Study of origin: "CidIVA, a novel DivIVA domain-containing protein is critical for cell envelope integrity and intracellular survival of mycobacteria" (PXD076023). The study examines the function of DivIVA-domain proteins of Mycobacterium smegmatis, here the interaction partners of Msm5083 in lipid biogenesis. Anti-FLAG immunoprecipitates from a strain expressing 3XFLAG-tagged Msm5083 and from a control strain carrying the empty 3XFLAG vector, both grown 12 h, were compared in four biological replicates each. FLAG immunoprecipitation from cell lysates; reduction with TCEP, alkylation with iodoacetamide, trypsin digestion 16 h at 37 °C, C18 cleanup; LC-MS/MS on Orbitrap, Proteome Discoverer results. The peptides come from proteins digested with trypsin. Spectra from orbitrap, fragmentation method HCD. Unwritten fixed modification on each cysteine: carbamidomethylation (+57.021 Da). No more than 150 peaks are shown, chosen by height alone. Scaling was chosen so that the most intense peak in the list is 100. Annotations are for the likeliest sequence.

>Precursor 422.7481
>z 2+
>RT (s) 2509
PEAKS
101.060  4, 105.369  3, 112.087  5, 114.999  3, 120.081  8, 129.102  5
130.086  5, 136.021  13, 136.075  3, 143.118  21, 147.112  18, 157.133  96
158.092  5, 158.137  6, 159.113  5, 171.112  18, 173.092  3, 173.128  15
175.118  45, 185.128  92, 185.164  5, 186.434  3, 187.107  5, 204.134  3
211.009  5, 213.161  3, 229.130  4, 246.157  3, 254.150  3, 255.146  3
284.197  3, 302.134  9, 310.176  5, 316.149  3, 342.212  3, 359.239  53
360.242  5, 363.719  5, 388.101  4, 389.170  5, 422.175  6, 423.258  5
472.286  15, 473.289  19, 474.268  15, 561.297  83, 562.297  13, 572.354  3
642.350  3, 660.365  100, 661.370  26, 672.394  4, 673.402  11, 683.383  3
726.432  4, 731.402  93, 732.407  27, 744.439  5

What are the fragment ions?
y1 175.118
y2 246.157
y3 359.239
y4 474.268
y5 561.297
y6 660.365
y7 731.402
b2 185.128
b3 284.197
y1-17 158.092
y2-17 229.130
y3-17 342.212
y6-18 642.350
a2 157.133
int(AV-28) 143.118
int(VS-28) 159.113
int(AV) 171.112
int(VS) 187.107
int(VSD) 302.134
int(SDL) 316.149
Imm-R-17 112.087
a2 iso1 158.137
y3 iso1 360.242
y5 iso1 562.297
y6 iso1 661.370
y7 iso1 732.407

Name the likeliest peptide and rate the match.
IAVSDLAR
Estimated probability: 0.99
Could also be: none

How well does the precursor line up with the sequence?
Theoretical m/z 422.7480; mass error +0.3 ppm.

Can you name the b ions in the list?
b2 and b3.

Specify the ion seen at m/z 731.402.
That peak, m/z 731.402, is y7: the last 7 residues (AVSDLAR), charge 1+.